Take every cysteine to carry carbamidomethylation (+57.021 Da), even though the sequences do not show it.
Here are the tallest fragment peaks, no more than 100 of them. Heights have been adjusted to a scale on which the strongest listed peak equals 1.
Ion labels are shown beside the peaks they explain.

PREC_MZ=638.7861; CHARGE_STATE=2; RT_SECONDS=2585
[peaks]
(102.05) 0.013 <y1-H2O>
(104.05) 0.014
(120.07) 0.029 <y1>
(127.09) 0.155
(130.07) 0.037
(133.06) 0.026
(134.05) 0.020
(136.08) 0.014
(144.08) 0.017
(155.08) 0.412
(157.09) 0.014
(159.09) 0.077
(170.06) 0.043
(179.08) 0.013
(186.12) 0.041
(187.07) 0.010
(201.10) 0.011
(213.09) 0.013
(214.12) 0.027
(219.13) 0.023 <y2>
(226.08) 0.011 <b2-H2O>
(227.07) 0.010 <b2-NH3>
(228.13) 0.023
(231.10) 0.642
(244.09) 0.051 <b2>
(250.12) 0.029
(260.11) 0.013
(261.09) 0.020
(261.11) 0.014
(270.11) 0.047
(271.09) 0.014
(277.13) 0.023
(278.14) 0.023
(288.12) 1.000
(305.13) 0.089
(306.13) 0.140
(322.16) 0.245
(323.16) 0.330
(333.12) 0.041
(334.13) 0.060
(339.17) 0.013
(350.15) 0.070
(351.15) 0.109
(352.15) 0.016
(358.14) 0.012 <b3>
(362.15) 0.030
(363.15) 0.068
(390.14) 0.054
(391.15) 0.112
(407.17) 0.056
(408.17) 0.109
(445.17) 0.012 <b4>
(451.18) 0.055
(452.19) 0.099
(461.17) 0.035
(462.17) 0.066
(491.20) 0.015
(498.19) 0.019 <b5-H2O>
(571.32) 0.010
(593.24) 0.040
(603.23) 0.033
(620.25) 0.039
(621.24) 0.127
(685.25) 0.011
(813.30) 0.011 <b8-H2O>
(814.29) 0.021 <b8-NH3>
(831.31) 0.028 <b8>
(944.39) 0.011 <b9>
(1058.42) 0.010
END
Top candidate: DQNSAGEEINVT
Confidence: probable, 90%
Other contenders: nothing close
PTMs: none; Chemical formula: C50H81N15O24; Error: -0.2 ppm; Bonds covered: 7 of 11; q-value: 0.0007; Specificity: one end was not made by the enzyme; Order not fixed by the main ion series: D1-Q2, A5-E8

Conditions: Organism(s): Marchantia polymorpha. The digesting enzyme was trypsin. Acquisition: HCD on Q Exactive.